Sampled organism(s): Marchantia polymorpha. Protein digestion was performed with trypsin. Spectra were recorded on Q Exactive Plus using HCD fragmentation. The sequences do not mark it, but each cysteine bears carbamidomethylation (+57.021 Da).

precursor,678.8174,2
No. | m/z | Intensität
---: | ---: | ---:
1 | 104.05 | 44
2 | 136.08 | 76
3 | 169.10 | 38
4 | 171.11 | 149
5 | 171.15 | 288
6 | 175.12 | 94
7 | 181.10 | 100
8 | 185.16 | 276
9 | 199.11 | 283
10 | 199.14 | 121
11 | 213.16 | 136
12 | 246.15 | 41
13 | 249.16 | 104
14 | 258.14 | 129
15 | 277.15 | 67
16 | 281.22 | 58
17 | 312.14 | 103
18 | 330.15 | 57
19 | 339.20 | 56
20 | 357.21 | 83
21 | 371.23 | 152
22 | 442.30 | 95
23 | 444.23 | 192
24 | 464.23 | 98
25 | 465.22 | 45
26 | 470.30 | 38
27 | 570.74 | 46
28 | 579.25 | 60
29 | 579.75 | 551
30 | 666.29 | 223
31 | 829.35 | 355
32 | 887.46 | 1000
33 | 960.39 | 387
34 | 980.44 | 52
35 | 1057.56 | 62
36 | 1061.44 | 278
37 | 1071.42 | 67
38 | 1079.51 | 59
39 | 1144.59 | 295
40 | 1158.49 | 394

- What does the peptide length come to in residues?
  It has 12 residues.

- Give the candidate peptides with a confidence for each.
  1) VVPTMYSDMTGR [99%]

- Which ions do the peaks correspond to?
  Imm-M at 104.05 | Imm-Y at 136.08 | internal PT-28 at 171.11 | a2 at 171.15 | y1 at 175.12 | internal PT-18 at 181.10 | internal PT at 199.11 | b2 at 199.14 | internal PTM-18 at 312.14 | internal PTM at 330.15 | y4 at 464.23 | y10-18^2+ at 570.74 | y5 at 579.25 | y10^2+ at 579.75 | y6 at 666.29 | y7 at 829.35 | y8 at 960.39 | y9 at 1061.44 | y10 at 1158.49
Probably mixed in: LVSGLPATNSIER (2+), giving b2 at 213.16 | b4 at 357.21 | b5 at 470.30 | y8 at 887.46 | y10 at 1057.56 | y11 at 1144.59